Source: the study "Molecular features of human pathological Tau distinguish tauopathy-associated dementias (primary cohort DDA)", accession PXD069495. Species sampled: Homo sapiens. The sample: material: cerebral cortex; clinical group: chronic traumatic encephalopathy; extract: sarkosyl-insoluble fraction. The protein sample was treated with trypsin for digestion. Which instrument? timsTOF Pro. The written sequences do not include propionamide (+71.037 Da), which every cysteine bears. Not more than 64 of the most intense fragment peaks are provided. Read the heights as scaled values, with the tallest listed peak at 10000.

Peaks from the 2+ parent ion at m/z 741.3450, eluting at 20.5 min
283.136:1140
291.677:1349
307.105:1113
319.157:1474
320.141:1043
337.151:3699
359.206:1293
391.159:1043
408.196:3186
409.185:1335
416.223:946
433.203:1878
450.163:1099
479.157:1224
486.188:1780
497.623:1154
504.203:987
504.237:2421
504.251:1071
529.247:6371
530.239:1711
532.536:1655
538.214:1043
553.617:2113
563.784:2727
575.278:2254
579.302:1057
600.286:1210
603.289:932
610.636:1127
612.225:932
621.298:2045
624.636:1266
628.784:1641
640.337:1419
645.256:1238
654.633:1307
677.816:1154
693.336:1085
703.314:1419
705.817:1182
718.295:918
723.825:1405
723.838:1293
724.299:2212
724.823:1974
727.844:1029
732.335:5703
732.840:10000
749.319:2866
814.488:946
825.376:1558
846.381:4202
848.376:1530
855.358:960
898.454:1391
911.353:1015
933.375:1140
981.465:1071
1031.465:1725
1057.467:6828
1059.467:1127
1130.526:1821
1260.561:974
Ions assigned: precursor-NH3++ = 732.840, y10 = 1057.467, y10++ = 529.247, precursor-H2O++ = 732.335, y8 = 846.381, b3-NH3 = 337.151, y7 = 749.319, y5 = 504.237, y6 = 575.278, y4 = 433.203, b10-H2O = 1031.465, y12++ = 628.784, y3 = 319.157, int(APN) = 283.136, b5-H2O = 504.251, b12-H2O = 1260.561
Candidate: QPQAPNPCAANDGK
P(correct): 99%
Modified residues: only the fixed ones
Calculated monoisotopic mass: 1480.6729 Da
Cleavages seen: 8 of 13
Protein match: Low-density lipoprotein receptor-related protein 1B (LRP1B, Q9NZR2)
Taxon: Homo sapiens
Precursor neutral mass: 1480.675 Da